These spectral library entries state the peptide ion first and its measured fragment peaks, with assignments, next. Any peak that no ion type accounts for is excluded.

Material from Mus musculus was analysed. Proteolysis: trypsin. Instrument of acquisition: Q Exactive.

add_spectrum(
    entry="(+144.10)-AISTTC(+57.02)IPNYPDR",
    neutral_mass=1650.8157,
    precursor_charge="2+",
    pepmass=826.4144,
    peaks={112.087: (12, "Imm-R-NH3"), 136.076: (10, "Imm-Y"), 145.108: (45, "whole tag"), 158.092: (17, "y1-NH3"), 175.119: (100, "y1"), 188.151: (30, "a1"), 212.103: (35, "internal PN"), 213.086: (8, "internal PD"), 216.145: (72, "b1"), 301.236: (13, "a2"), 329.230: (30, "b2"), 370.172: (33, "y3-NH3"), 375.166: (17, "internal PNY"), 387.198: (12, "y3"), 388.267: (12, "a3"), 398.253: (19, "b3-H2O"), 416.263: (16, "b3"), 499.300: (8, "b4-H2O"), 550.263: (12, "y4"), 600.352: (9, "b5-H2O"), 744.329: (33, "y6-NH3"), 761.357: (69, "y6"), 1034.477: (21, "y8"), 1135.524: (24, "y9"), 1236.569: (25, "y10"), 1323.598: (44, "y11"), 1436.692: (24, "y12")}
)
Confidence: 99%

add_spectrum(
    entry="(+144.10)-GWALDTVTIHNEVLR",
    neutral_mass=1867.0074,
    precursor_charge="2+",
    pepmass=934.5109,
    peaks={110.071: (18, "Imm-H"), 145.109: (13, "whole tag"), 158.092: (7, "y1-NH3"), 159.092: (12, "Imm-W"), 174.135: (21, "a1"), 175.119: (24, "y1"), 202.130: (52, "b1"), 244.092: (5, "internal NE"), 252.109: (16, "internal HN"), 271.176: (6, "y2-NH3"), 288.202: (5, "y2"), 343.161: (9, "internal NEV"), 352.197: (5, "internal TIH"), 360.215: (31, "a2"), 363.141: (4, "internal HNE-H2O"), 365.194: (4, "internal IHN"), 381.151: (11, "internal HNE"), 387.271: (15, "y3"), 388.210: (61, "b2"), 431.252: (25, "a3"), 459.247: (100, "b3"), 466.240: (5, "internal TIHN"), 480.218: (11, "internal HNEV"), 494.235: (5, "internal IHNE"), 516.314: (8, "y4"), 544.336: (7, "a4"), 572.330: (20, "b4"), 613.332: (8, "y5-NH3"), 630.357: (14, "y5"), 687.358: (43, "b5"), 750.390: (7, "y6-NH3"), 767.415: (26, "y6"), 770.396: (13, "b6-H2O"), 788.405: (8, "b6"), 869.464: (6, "b7-H2O"), 880.495: (11, "y7"), 964.526: (5, "y8-NH3"), 970.510: (13, "b8-H2O"), 981.547: (30, "y8"), 1080.614: (19, "y9"), 1164.646: (4, "y10-NH3"), 1181.663: (46, "y10"), 1296.688: (29, "y11"), 1409.772: (17, "y12"), 1480.810: (13, "y13")}
)
Confidence: 99%

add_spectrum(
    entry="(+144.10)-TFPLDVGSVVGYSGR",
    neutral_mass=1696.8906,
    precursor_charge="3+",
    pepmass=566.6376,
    peaks={120.081: (14, "Imm-F"), 136.076: (16, "Imm-Y"), 145.109: (7, "whole tag"), 157.097: (3, "internal VG"), 158.092: (10, "y1-NH3"), 159.113: (5, "internal SV-CO"), 175.119: (18, "y1"), 187.108: (5, "internal SV"), 193.097: (5, "internal GY-CO"), 215.114: (5, "y2-NH3"), 218.161: (3, "a1"), 221.092: (3, "internal GY"), 232.140: (3, "y2"), 246.156: (8, "b1"), 302.146: (11, "y3-NH3"), 319.172: (7, "y3"), 326.171: (8, "internal PLD"), 393.225: (30, "b2"), 465.208: (3, "y4-NH3"), 473.239: (4, "internal FPLD"), 482.235: (15, "y4"), 490.277: (3, "b3"), 522.231: (5, "y5-NH3"), 539.257: (92, "y5"), 575.367: (4, "a4"), 603.363: (15, "b4"), 621.300: (3, "y6-NH3"), 638.326: (78, "y6"), 718.390: (100, "b5"), 737.395: (8, "y7"), 806.418: (6, "y8-H2O"), 817.459: (12, "b6"), 824.426: (9, "y8"), 863.436: (4, "y9-H2O"), 874.480: (12, "b7"), 881.448: (15, "y9"), 943.500: (32, "b8-H2O"), 961.512: (8, "b8"), 1042.573: (3, "b9-H2O")}
)
Confidence: 99%

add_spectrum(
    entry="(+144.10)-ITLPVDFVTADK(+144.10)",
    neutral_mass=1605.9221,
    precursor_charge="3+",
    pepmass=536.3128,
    peaks={120.081: (69, "Imm-F"), 145.108: (31, "whole tag"), 258.193: (16, "b1"), 291.215: (100, "y1"), 312.155: (12, "internal PVD"), 359.241: (10, "b2"), 406.241: (18, "y2"), 444.330: (7, "a3"), 454.315: (7, "b3-H2O"), 472.325: (47, "b3"), 477.280: (25, "y3"), 578.327: (43, "y4"), 677.394: (6, "y5"), 783.474: (39, "b6")}
)
Confidence: 99%

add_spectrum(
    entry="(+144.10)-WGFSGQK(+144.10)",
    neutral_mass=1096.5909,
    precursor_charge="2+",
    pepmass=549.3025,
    peaks={120.081: (6, "Imm-F"), 145.108: (61, "whole tag"), 291.215: (79, "y1"), 303.194: (7, "a1"), 331.189: (20, "b1"), 388.209: (5, "b2"), 401.264: (7, "y2-H2O"), 402.247: (14, "y2-NH3"), 419.274: (13, "y2"), 459.269: (4, "y3-NH3"), 476.295: (44, "y3"), 507.284: (21, "a3"), 535.279: (14, "b3"), 540.297: (5, "prec-H2O^2"), 540.792: (5, "prec-NH3^2"), 545.316: (6, "y4-H2O"), 563.328: (60, "y4"), 604.301: (6, "b4-H2O"), 622.311: (5, "b4"), 679.333: (5, "b5"), 710.395: (27, "y5"), 749.406: (6, "y6-H2O"), 750.393: (7, "y6-NH3"), 767.418: (100, "y6"), 807.393: (7, "b6")}
)
Confidence: 99%

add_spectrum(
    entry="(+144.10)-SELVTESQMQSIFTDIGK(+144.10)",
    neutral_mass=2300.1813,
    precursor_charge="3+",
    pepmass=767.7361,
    peaks={101.071: (11, "Imm-Q"), 102.055: (9, "Imm-E"), 104.053: (14, "Imm-M"), 120.081: (31, "Imm-F"), 145.108: (16, "whole tag"), 173.129: (11, "internal VT-CO"), 198.087: (17, "internal SQ-H2O"), 199.071: (13, "internal ES-H2O"), 201.123: (8, "internal VT"), 213.087: (8, "internal TE-H2O"), 216.098: (24, "internal SQ"), 217.082: (13, "internal ES"), 231.097: (12, "internal TE"), 260.106: (15, "internal QM"), 291.215: (73, "y1"), 329.128: (13, "internal SQM-H2O"), 346.139: (8, "internal FTD-H2O"), 347.138: (8, "internal SQM"), 348.236: (98, "y2"), 361.184: (29, "b2"), 364.150: (21, "internal FTD"), 446.274: (11, "a3"), 461.320: (78, "y3"), 474.268: (91, "b3"), 545.341: (9, "a4"), 573.337: (100, "b4"), 576.348: (35, "y4"), 656.373: (38, "b5-H2O"), 674.383: (27, "b5"), 677.395: (50, "y5"), 785.417: (25, "b6-H2O"), 803.427: (46, "b6"), 806.452: (8, "y6-H2O"), 824.464: (67, "y6"), 872.450: (21, "b7-H2O"), 890.460: (21, "b7"), 937.547: (14, "y7"), 1000.505: (18, "b8-H2O"), 1018.519: (23, "b8"), 1024.582: (22, "y8"), 1149.558: (7, "b9")}
)
Confidence: 99%